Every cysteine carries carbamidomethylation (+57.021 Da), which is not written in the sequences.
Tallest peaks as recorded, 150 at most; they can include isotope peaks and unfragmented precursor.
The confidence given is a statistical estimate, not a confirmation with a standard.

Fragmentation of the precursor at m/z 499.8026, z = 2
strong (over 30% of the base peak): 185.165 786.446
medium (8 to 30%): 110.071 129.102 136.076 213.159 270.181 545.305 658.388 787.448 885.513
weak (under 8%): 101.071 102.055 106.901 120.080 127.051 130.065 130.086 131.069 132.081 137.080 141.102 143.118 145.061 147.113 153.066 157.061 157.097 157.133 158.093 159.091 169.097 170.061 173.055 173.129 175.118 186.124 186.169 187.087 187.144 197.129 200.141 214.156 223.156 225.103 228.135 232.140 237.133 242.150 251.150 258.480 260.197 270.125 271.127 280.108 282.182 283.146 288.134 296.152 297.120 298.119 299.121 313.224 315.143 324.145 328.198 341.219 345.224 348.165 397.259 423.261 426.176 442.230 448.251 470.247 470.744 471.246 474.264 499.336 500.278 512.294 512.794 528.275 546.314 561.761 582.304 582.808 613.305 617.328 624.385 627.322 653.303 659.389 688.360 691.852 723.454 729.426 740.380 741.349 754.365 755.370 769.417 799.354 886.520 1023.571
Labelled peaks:
175.118 → y1 +R
232.140 → y2 +G
345.224 → y3 +L
474.264 → y4 +E
545.305 → y5 +A
658.388 → y6 +I
729.426 → y7 +A
786.446 → y8 +G
885.513 → y9 +V
213.159 → b2 +LV
270.181 → b3 +G
341.219 → b4 +A
158.093 → y1-17
328.198 → y3-17
528.275 → y5-17
769.417 → y8-17
185.165 → a2
313.224 → a4
129.102 → int. VG-28
157.097 → int. VG
228.135 → int. VGA
242.150 → int. GAI
102.055 → imm(E)
186.169 → a2 iso1
659.389 → y6 iso1
787.448 → y8 iso1
886.520 → y9 iso1
Interpretation: LVGAIAELGR
Probability correct: 99%
PTMs: none | Chemical formula: C44H79N13O13 | Calculated mass: 997.5920 Da | Precursor mass error: -1.4 ppm | Backbone bonds with an ion: 9 of 9 | From protein: Probable proline--tRNA ligase, mitochondrial (AIM10, P39965) | Taxon: Saccharomyces cerevisiae | Residues the ladder does not order: none

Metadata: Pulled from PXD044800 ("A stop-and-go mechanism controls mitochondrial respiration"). Species sampled: Saccharomyces cerevisiae. Mitochondria solubilised in digitonin for blue-native PAGE slices, or in Laemmli buffer for SDS-PAGE sections; in-gel tryptic digestion; nano-LC C18 reversed phase; Orbitrap Exploris 480, positive mode, data-dependent HCD MS/MS, label-free. Sample details: material: mitochondria. Protease used: trypsin. Instrument for these spectra: Orbitrap Exploris 480.